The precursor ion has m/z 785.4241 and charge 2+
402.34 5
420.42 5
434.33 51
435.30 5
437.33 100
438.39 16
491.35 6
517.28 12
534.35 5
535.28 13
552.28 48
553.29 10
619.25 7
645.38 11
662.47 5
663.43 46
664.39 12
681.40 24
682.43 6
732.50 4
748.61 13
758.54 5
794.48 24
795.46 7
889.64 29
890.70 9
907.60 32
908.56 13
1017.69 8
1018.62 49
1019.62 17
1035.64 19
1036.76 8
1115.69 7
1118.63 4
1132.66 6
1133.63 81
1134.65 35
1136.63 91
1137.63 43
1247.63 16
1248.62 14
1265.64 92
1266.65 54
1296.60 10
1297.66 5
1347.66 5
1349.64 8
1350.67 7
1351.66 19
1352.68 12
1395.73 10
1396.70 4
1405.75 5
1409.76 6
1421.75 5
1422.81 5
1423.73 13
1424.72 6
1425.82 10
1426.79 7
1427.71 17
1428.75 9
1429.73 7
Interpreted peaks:
ion	m/z
y3	437.33
y4	552.28
y5	681.40
y6	794.48
y7	907.60
y8	1035.64
y9	1136.63
b1	434.33
b3	663.43
b5	889.64
b6	1018.62
b7	1133.63
b8	1296.60
b9	1395.73
y3-17	420.42
y4-18	534.35
y8-18	1017.69
y9-18	1118.63
b2-18	517.28
b3-18	645.38
b4-18	758.54
b7-18	1115.69
a4	748.61
b2 or y4-17	535.28
b1 M+1	435.30
y3 M+1	438.39
y4 M+1	553.29
y5 M+1	682.43
y6 M+1	795.46
b5 M+1	890.70
y7 M+1	908.56
b6 M+1	1019.62
y8 M+1	1036.76
b7 M+1	1134.65
y9 M+1	1137.63
b8 M+1	1297.66
b9 M+1	1396.70
Likeliest peptide: (+304.21)-ETQLLEDYVR
Estimated probability: 0.99
Mods: an iTRAQ 8-plex tag on the N-terminus
Precursor mass error: -1.0 ppm
Explained intensity: 71%
Bonds covered: 9 of 9
Protein: Endoplasmic reticulum mannosyl-oligosaccharide 1,2-alpha-mannosidase (Man1b1, B2GUY0)
Location: 438-447

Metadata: The origin of the sample is Rattus rattus. The protease used was trypsin. Measured on LTQ Orbitrap Velos (CID). Low-resolution MS/MS; allow 0.5 m/z on fragment masses.